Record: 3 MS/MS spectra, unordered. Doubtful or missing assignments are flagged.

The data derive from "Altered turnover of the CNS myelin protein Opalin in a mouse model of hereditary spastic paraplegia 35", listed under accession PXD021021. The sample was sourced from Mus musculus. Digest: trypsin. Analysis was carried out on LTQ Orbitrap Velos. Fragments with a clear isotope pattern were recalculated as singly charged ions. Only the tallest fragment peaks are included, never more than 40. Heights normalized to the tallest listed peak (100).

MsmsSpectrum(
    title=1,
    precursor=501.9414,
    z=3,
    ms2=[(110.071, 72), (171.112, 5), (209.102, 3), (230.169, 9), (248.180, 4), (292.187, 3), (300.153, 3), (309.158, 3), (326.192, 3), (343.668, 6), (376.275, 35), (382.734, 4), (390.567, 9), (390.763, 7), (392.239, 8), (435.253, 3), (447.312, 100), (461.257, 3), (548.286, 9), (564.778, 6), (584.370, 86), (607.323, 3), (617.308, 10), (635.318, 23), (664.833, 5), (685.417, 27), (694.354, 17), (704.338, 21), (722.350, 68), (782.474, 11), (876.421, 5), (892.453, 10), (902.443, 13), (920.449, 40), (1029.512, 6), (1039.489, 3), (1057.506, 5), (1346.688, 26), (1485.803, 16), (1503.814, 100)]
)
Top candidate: (+229.16)-SSGSSSPTHAK(+229.16) (99%)
Modifications: a TMT 6/10/11-plex tag on the N-terminus and a TMT 6/10/11-plex tag on K11 | Precursor error: -4.7 ppm | Observed mass: 1502.802 Da | Order not fixed by the main ion series: S1-G3
Annotated peaks: Imm-H (110.071) | int. HA (209.102) | intact tag (230.169) | y1+ (376.275) | y5-H2O++ (382.734) | y6++ (435.253) | y2+ (447.312) | b3+ (461.257) | b4+ (548.286) | b10++ (564.778) | y3+ (584.370) | a5+ (607.323) | b5-H2O+ (617.308) | b5+ (635.318) | y4+ (685.417) | a6+ (694.354) | b6-H2O+ (704.338) | b6+ (722.350) | y5+ (782.474) | a8+ (892.453) | b8-H2O+ (902.443) | b8+ (920.449) | a9+ (1029.512) | b9-H2O+ (1039.489) | b9+ (1057.506) | precursor+ (1503.814)

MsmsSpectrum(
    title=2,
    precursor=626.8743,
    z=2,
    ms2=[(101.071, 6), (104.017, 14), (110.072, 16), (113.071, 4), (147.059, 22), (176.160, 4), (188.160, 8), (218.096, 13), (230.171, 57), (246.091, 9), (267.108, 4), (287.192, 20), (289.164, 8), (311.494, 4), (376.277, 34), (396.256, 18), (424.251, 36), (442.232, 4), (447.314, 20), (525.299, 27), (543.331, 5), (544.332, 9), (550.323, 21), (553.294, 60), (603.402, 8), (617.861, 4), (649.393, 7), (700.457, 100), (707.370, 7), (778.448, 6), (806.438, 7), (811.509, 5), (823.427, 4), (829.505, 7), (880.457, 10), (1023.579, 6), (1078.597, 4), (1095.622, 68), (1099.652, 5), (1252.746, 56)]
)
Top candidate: (+229.16)-GHEPGVAK(+229.16) (99%)
Modifications: a TMT 6/10/11-plex tag on the N-terminus and a TMT 6/10/11-plex tag on K8 | Precursor error: -0.1 ppm | Observed mass: 1251.734 Da | Order not fixed by the main ion series: none
Annotated peaks: Imm-H (110.072) | intact tag (230.171) | int. HE (267.108) | b1+ (287.192) | y1+ (376.277) | a2+ (396.256) | b2+ (424.251) | y2+ (447.314) | a3+ (525.299) | b3+ (553.294) | y4+ (603.402) | y5+ (700.457) | b5+ (707.370) | a6+ (778.448) | b6+ (806.438) | y6+ (829.505) | precursor+ (1252.746)

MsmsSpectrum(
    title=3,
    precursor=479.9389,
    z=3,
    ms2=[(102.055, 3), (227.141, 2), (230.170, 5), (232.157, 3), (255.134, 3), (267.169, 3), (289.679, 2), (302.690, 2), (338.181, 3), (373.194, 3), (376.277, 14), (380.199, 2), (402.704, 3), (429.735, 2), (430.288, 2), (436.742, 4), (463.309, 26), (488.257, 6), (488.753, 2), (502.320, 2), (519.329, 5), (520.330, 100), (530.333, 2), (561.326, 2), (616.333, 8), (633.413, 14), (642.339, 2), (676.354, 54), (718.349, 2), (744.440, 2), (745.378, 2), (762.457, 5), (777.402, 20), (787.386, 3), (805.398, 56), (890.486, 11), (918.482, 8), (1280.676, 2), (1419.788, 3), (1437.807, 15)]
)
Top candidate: (+229.16)-K(+72.02)MDELGSK(+229.16) (75%) or none of these (25%)
Observed mass: 1436.795 Da
Annotated peaks: Imm-E (102.055) | intact tag (230.170) | y2++ (232.157) | y1+ (376.277) | b1+ (430.288) | y2+ (463.309) | b6++ (488.257) | y3-H2O+ (502.320) | y3+ (520.330) | b2+ (561.326) | y4+ (633.413) | b3+ (676.354) | y5-H2O+ (744.440) | y5+ (762.457) | a4+ (777.402) | b4-H2O+ (787.386) | b4+ (805.398) | a5+ (890.486) | b5+ (918.482) | precursor+ (1437.807)